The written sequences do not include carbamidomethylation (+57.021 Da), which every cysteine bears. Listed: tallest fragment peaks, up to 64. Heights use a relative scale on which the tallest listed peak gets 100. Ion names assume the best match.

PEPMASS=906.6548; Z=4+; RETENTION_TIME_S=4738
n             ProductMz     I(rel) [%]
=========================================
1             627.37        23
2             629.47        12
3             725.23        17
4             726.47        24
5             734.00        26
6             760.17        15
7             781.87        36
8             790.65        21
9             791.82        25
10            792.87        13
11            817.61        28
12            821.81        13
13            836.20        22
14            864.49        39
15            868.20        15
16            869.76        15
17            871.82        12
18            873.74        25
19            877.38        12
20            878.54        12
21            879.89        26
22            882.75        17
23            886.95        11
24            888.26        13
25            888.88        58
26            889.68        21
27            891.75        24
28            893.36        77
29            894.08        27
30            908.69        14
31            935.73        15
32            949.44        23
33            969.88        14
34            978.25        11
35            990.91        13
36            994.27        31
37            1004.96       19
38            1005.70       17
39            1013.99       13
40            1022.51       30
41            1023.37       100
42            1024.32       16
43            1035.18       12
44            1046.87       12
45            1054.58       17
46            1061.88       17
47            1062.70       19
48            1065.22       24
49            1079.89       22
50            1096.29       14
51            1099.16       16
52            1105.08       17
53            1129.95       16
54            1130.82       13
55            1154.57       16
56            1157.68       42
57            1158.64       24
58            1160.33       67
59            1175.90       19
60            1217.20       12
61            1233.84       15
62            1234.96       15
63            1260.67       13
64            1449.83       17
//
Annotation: 627.37 (y5), 726.47 (y6), 1157.68 (y10), 949.44 (y18²⁺), 1129.95 (y21²⁺), 1062.70 (b20²⁺), 1233.84 (b24²⁺), 1022.51 (b10 or y19²⁺), 1158.64 (y10 isotope)
Top candidate: TDADSESDNSDNNTIFVQGLGEGVSTDQVGEFFK selected as M+1
Certainty: very weak, 25%
Competing matches: TDADSESDN[+0.9840]SDNNTIFVQGLGEGVSTDQVGEFFK, very weak, 15%; TDADSESDNSDNNTIFVQ[+0.9840]GLGEGVSTDQVGEFFK, very weak, 5%; TDADSESDNSDN[+0.9840]NTIFVQGLGEGVSTDQVGEFFK, very weak, 5%
Observed mass: 3622.590 Da (M+1 peak)

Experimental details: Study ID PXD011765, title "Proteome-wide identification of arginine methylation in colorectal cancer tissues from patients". The sample originates from Homo sapiens. Sample conditions: material: colon tumour tissue, pooled from 10 patients; clinical group: colorectal cancer stage II and III. Protein digestion was performed with trypsin. Which instrument and fragmentation? LTQ Orbitrap Velos and CID. Fragment tolerance: 0.5 m/z.